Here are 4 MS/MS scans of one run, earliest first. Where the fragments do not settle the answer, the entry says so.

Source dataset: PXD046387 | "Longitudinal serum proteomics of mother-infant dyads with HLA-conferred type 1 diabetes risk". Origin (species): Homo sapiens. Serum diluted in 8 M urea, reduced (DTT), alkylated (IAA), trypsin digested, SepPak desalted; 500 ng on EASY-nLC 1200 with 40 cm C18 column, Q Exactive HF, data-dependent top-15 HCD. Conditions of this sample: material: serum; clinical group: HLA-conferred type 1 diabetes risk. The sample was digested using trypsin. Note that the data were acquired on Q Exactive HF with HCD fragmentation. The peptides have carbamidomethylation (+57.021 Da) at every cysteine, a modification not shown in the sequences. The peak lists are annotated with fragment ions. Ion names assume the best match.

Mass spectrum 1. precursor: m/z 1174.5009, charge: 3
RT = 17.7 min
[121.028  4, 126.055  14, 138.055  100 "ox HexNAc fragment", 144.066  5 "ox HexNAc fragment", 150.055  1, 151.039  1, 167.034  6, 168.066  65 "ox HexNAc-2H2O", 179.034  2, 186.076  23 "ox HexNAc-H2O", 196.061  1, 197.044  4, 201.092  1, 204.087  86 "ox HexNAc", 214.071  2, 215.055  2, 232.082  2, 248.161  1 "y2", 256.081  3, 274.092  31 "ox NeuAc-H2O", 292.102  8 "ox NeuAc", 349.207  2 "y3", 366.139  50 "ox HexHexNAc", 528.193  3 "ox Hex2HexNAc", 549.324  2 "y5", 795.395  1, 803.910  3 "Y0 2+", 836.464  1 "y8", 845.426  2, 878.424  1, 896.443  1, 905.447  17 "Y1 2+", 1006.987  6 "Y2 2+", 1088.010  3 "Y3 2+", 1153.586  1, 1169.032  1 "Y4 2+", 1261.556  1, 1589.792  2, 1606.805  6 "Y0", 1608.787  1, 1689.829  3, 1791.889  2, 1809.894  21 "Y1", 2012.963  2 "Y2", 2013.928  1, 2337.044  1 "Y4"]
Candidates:
#1 FVEGSHN[Glycan:HexNAc4Hex5NeuAc1]STVSLTTK at M+1 90%
Modifications: an N-glycan of composition HexNAc4Hex5NeuAc1 on N7
Formula: C142H230N24O78
Source protein: Apolipoprotein B-100 (APOB, P04114)
Organism: Homo sapiens
Observed mass: 3520.481 Da (M+1 peak)

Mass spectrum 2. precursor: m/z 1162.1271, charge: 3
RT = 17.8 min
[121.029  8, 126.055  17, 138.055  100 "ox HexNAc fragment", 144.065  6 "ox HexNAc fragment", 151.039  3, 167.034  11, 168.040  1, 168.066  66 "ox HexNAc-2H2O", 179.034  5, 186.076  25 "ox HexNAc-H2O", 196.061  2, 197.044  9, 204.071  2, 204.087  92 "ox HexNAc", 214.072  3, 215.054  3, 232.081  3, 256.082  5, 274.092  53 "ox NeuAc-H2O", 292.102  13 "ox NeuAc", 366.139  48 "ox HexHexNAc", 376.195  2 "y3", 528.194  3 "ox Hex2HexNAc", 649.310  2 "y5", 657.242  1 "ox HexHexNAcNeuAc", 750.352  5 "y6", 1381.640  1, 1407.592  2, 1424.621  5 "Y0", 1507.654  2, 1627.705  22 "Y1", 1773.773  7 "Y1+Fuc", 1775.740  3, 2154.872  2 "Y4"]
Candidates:
#1 MDGASN[Glycan:HexNAc4Hex5Fuc1NeuAc1]VTCINSR 90%
Modifications: an N-glycan of composition HexNAc4Hex5Fuc1NeuAc1 on N6
Formula: C133H222N24O79S2
Source protein: Complement factor H (CFH, P08603)
Organism: Homo sapiens
Observed mass: 3483.359 Da

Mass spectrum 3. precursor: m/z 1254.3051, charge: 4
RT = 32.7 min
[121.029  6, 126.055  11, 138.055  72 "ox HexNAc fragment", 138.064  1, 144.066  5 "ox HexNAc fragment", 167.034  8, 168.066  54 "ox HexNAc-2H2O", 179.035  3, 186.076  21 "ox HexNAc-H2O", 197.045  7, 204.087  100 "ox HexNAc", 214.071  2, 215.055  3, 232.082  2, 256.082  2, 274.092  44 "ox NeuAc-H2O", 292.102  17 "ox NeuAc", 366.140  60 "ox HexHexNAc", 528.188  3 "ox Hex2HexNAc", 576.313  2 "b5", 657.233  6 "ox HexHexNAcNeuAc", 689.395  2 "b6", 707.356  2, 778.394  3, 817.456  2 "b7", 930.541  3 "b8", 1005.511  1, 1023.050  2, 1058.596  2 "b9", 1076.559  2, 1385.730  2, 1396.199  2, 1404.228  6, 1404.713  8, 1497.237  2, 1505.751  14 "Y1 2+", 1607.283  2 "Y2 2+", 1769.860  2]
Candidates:
#1 LEPVHLQLQCMSQEQLAQVAAN[Glycan:HexNAc4Hex5NeuAc2]ATK at M+2 90%
Modifications: an N-glycan of composition HexNAc4Hex5NeuAc2 on N22
Formula: C203H335N41O100S2
Source protein: N-acetylmuramoyl-L-alanine amidase (PGLYRP2, Q96PD5)
Organism: Homo sapiens
Observed mass: 5013.191 Da (M+2 peak)

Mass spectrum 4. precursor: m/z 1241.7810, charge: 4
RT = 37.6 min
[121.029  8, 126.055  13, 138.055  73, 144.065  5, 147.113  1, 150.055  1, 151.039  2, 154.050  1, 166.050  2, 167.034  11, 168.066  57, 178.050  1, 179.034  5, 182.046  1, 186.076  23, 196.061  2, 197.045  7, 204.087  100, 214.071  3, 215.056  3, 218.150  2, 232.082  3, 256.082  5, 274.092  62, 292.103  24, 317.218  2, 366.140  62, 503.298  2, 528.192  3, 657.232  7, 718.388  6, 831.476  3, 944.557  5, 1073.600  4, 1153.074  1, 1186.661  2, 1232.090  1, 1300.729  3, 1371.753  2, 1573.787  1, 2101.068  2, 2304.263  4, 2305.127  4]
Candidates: unknown
Observed mass: 4963.095 Da